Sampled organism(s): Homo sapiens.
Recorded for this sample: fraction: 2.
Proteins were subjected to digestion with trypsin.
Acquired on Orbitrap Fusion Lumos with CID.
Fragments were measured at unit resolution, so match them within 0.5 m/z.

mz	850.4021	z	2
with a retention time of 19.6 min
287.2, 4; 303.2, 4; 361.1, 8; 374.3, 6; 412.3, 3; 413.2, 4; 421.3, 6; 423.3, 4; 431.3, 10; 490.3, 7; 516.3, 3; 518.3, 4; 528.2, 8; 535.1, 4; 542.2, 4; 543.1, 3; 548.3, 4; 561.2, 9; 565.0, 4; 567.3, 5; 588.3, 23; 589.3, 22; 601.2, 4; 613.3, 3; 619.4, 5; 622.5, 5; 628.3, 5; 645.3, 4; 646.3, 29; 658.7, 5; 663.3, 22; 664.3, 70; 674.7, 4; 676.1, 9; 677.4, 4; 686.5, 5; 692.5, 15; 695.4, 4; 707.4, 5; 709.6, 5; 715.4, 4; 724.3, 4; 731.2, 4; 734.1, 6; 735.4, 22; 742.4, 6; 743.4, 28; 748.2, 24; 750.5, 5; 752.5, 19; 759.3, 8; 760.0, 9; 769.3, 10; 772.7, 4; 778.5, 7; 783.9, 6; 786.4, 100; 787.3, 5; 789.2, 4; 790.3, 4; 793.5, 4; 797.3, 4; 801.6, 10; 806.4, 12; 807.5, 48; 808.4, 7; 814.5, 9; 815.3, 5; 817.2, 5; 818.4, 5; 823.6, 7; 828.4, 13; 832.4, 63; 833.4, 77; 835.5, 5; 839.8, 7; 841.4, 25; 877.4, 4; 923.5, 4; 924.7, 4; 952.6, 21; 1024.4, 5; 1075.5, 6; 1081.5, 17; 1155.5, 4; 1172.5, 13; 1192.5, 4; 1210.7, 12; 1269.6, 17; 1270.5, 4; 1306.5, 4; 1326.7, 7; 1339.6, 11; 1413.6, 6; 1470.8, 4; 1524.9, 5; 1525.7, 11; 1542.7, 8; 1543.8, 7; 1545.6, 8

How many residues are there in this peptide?
14 residues.

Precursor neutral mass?
The expression (m/z − 1.00728) × 2 evaluates to 1698.790 Da.

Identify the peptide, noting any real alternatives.
1) (tmt)-GSGPPPTEEEEGER (prob. 0.99)

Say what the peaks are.
b1 at 287.2, y3 at 361.1, b2 at 374.3, b3-H2O at 413.2, b3 at 431.3, b4 at 528.2, y5-H2O at 601.2, y13++ at 707.4, y6-NH3 at 731.2, y6 at 748.2, p-H2O++ at 841.4, y7 at 877.4, b8 at 952.6, y9 at 1075.5, b9 at 1081.5, y10-NH3 at 1155.5, y10 at 1172.5, b10-H2O at 1192.5, b10 at 1210.7, y11 at 1269.6, y11 isotope at 1270.5, y12 at 1326.7, b11 at 1339.6, y13 at 1413.6, b13 at 1525.7

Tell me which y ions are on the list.
y3, y6, y7, y9, y10, y11, y12 and y13.